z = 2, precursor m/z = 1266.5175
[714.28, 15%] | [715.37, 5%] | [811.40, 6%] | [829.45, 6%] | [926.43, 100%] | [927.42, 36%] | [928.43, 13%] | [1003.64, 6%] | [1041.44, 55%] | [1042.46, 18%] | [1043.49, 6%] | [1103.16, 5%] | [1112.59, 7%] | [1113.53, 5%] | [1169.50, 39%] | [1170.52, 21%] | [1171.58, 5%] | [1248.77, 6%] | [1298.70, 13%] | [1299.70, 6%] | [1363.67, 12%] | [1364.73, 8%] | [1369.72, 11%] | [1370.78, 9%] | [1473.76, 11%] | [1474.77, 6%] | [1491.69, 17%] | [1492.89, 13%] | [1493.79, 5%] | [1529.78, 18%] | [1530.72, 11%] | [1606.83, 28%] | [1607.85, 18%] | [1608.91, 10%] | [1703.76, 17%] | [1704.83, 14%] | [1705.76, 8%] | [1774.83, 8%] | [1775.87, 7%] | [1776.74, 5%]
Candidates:
  EVVSLTEAC(pam)C(cam)AEGADPDC(cam)YDTR, 70%
  anything else, 30%
Measured neutral mass: 2531.020 Da
Fragment ions:
714.28 y5
926.43 y7
1041.44 y8
1112.59 y9
1169.50 y10
1298.70 y11
1369.72 y12
1529.78 y13
1774.83 y15
1103.16 y19^2
1003.64 b9
1363.67 b12
1491.69 b14
1606.83 b15
1473.76 b14-H2O
1703.76 y14 or b16
715.37 y5 isotope
927.42 y7 isotope
1042.46 y8 isotope
1113.53 y9 isotope
1170.52 y10 isotope
1299.70 y11 isotope
1364.73 b12 isotope
1370.78 y12 isotope
1474.77 b14-H2O isotope
1492.89 b14 isotope
1530.72 y13 isotope
1607.85 b15 isotope
1775.87 y15 isotope

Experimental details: Sample species: Homo sapiens. Conditions of this sample: material: carotid atherosclerotic plaque tissue; clinical group: carotid atherosclerosis; method: SDS-PAGE in-gel tryptic digest, label-free LC-MS/MS; fraction: gel band 10. Digest: trypsin. Fragmentation = CID. Low-resolution MS/MS; allow 0.5 m/z on fragment masses.